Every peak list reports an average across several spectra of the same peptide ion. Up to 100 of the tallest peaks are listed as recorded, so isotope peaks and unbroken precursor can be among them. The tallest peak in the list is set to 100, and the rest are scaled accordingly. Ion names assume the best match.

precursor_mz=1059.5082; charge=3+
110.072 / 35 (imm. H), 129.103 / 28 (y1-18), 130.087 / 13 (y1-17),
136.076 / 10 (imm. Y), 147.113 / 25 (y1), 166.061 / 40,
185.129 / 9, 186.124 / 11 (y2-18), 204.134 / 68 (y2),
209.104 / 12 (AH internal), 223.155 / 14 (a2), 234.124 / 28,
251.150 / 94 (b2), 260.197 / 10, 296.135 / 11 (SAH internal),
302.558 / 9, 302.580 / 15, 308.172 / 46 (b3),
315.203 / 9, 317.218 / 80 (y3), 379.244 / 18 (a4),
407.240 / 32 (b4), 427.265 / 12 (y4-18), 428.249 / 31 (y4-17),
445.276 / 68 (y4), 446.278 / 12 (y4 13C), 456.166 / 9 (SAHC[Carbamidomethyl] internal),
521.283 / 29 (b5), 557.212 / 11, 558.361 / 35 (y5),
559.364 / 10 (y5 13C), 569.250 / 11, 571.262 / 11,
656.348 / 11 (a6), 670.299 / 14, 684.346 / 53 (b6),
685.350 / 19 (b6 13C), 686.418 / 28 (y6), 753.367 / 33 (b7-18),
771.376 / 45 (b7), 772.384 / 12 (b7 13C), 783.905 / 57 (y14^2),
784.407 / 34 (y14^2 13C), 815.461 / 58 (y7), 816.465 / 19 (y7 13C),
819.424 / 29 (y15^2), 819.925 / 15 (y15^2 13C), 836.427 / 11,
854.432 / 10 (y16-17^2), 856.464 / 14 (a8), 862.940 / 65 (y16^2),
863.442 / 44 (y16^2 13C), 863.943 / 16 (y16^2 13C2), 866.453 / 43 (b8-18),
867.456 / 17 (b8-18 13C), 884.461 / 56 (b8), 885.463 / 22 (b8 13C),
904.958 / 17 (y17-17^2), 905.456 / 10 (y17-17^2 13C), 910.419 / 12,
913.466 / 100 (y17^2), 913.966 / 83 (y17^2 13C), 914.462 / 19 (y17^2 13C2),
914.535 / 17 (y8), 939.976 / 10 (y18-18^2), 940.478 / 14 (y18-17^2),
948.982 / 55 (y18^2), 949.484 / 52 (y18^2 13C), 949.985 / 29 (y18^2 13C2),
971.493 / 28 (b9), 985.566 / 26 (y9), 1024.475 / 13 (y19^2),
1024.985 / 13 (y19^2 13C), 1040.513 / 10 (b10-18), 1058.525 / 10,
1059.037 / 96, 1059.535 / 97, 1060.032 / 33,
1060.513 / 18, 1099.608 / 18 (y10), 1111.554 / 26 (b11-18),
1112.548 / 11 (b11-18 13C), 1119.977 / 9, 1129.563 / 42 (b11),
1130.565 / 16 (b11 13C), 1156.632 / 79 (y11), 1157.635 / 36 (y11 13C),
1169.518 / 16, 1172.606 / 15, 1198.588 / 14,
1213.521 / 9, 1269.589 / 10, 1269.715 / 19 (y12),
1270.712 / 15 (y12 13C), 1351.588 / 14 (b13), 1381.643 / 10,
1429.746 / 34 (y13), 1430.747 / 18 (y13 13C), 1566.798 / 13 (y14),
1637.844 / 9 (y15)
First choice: IHGVNYSISSAC[Trioxidation]ATSAHC[Carbamidomethyl]IGNAVEQIQLGK
How sure: near certain
PTMs: trioxidation on C12 and carbamidomethylation on C18; Formula: C132H214N40O47S2; Monoisotopic mass: 3175.5026 Da; Explained intensity: 81%; Taxon: Escherichia coli; Order not fixed by the main ion series: I1-H2, S10-A11

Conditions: Sampled organism(s): Escherichia coli. Ions fragmented via HCD.